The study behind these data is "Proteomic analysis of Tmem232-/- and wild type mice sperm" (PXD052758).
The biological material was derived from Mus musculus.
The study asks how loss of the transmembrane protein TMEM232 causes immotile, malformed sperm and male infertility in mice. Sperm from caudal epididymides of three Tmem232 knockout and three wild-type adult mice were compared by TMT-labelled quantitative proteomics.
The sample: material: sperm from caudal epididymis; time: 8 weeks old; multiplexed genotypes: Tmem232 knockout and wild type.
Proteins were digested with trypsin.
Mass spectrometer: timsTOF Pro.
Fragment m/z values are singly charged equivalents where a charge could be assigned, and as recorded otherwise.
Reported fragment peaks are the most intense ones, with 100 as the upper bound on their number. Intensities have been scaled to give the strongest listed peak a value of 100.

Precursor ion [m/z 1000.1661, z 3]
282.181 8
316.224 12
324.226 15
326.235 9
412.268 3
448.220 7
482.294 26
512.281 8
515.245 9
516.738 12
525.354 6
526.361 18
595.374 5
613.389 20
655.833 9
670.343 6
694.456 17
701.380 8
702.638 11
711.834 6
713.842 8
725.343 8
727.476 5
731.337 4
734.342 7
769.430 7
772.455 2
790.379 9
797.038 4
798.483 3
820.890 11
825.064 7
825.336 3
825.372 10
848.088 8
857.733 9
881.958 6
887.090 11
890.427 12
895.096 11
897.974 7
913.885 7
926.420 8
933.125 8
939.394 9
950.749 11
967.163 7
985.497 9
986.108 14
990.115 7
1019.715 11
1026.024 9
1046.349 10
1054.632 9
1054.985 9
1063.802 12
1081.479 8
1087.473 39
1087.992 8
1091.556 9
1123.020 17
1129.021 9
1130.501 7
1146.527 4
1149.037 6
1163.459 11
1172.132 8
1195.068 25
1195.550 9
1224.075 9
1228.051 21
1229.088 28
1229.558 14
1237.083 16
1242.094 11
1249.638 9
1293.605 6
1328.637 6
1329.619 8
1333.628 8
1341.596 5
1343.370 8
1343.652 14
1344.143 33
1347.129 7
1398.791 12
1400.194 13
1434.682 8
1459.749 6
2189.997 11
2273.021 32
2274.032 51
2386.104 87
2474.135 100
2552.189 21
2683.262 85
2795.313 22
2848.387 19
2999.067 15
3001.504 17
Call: LYAESYERDPSGHDQEPQAVLSPLIAI
How sure: 60%
Runners-up: something else (40%)
Assigned peaks: 2386.10 b21; 2683.26 b24; 2274.03 b20 13C; 1087.47 b19^2+; 2273.02 b20; 2552.19 b23-18; 1228.05 b22-18^2+; 613.39 y6; 526.36 y5; 1237.08 b22^2+; 324.23 int(PLI); 316.22 y3; 939.39 b16^2+; 985.50 y19-17^2+; 1434.68 y26-17^2+; 1333.63 b24-17^2+; 595.37 y6-18